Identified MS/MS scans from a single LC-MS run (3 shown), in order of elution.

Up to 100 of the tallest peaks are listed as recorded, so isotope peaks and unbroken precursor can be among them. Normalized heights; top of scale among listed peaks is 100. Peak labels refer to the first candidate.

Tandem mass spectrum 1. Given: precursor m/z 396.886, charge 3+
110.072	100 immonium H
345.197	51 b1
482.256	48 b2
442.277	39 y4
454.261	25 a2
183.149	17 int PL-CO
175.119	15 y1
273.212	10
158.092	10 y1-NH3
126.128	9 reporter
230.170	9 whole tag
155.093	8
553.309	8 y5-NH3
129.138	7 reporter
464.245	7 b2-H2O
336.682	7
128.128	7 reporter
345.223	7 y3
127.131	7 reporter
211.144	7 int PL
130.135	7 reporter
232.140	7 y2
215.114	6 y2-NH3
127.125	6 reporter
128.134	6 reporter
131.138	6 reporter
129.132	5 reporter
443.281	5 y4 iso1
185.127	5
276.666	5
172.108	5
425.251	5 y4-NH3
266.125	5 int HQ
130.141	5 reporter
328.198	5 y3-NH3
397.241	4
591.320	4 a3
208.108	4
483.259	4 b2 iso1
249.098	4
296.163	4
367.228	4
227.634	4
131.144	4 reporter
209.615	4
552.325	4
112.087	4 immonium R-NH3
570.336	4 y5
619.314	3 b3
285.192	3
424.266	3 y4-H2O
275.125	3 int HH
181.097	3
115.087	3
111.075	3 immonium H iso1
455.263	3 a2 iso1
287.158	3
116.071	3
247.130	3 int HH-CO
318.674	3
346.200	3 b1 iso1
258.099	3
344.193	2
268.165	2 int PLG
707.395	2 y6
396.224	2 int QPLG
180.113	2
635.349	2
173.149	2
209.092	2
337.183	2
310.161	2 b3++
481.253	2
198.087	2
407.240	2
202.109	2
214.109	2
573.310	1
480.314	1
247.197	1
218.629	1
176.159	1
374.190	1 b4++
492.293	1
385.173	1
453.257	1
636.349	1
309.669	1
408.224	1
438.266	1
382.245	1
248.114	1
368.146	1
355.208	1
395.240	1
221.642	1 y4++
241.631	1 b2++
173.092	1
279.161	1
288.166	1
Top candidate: [+229.1629]-DHHQPLGR (99%)
Monoisotopic mass: 1187.6362 Da; Species: Homo sapiens

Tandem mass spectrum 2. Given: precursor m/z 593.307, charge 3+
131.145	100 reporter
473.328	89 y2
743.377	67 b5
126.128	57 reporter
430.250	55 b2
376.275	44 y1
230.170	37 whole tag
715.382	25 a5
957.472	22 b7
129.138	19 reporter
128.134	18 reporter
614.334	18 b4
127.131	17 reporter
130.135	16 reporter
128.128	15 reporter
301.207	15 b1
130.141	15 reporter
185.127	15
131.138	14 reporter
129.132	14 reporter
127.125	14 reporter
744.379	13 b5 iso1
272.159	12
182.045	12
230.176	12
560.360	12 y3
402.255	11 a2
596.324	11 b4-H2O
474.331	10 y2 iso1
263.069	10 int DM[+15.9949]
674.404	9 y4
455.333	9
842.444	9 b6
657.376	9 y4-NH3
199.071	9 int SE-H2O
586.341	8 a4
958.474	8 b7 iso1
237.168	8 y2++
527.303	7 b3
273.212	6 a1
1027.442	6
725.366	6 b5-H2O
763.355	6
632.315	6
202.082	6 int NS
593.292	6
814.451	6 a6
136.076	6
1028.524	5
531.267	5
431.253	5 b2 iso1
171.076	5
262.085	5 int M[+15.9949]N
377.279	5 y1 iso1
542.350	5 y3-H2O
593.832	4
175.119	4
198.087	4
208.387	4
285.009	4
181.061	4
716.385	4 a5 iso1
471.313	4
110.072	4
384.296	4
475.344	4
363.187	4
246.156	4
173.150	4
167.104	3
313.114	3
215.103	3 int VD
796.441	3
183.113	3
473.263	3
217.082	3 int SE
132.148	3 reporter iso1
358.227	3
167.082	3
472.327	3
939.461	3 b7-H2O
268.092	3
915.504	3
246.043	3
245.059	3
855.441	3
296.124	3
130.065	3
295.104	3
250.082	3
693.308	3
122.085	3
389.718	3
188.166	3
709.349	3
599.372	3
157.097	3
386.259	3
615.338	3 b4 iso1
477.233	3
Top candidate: [+229.1629]-AEPSEVDM[+15.9949]NSPK[+229.1629] (99%)
Monoisotopic mass: 1776.8970 Da; Species: Homo sapiens

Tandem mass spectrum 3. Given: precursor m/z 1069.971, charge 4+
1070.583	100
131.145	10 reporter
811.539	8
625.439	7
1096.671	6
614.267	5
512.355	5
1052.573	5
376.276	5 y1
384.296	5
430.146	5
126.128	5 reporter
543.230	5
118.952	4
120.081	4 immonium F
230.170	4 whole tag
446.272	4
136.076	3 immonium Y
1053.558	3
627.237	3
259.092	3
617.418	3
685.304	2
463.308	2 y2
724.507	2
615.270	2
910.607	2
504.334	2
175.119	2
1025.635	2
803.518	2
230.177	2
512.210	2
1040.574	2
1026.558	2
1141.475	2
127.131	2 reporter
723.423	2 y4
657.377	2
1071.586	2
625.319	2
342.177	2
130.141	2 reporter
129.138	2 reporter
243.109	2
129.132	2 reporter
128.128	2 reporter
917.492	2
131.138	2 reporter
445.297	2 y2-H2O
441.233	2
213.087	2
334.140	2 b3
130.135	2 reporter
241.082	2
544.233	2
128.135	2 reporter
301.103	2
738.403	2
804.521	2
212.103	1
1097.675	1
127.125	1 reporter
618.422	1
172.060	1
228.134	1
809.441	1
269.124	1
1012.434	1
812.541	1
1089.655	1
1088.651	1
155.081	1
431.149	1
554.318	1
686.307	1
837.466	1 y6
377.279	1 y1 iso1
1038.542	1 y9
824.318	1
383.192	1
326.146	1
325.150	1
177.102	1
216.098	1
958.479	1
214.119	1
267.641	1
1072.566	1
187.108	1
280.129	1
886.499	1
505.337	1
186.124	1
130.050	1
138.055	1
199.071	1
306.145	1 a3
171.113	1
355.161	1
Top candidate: [+42.0106]-SGFENLNTDFYQTSYSIDDQSQQSYDYGGSGGPYSK[+229.1629] (90%)
Monoisotopic mass: 4275.8508 Da; Species: Homo sapiens

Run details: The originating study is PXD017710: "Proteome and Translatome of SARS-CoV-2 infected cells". Biological source: Homo sapiens. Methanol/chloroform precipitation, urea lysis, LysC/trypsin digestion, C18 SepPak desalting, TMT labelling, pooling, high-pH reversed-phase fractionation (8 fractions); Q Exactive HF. The sample was digested using trypsin. The instrument in this experiment was Q Exactive HF; ions were fragmented by HCD.